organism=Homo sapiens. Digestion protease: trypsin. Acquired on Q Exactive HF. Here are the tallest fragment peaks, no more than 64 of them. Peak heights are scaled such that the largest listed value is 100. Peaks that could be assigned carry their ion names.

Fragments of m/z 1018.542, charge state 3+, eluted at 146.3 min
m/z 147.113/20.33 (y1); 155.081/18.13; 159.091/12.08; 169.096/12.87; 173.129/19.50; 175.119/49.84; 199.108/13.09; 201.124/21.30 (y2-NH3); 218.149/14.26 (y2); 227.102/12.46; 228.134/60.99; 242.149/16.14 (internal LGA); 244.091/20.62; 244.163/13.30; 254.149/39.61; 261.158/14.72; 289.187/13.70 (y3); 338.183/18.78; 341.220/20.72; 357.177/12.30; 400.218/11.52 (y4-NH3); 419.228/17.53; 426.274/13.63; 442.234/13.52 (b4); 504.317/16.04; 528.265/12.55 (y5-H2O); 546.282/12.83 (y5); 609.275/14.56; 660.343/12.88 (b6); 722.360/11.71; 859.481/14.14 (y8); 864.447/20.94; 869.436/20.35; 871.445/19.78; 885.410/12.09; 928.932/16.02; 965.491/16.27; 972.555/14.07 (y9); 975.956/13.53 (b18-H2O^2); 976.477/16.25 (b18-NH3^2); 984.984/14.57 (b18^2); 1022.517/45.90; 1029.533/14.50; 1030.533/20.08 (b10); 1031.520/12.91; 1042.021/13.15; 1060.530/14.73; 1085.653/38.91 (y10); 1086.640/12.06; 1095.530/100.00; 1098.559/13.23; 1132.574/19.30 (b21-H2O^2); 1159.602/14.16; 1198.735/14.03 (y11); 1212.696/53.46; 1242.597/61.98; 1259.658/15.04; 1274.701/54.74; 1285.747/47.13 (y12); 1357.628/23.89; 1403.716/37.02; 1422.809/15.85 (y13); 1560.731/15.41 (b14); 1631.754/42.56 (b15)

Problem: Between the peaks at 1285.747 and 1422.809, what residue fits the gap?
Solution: Subtraction gives 137.062, which matches the residue mass of histidine (H) (137.059).

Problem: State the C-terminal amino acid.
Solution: K, that is, lysine.

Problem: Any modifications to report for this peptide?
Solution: Yes. Reportable: carbamidomethylation on C12.

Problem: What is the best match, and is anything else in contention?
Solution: {"GRVEAFLGAELC(cam)QEAHSIILSILEQAAK": "99%"}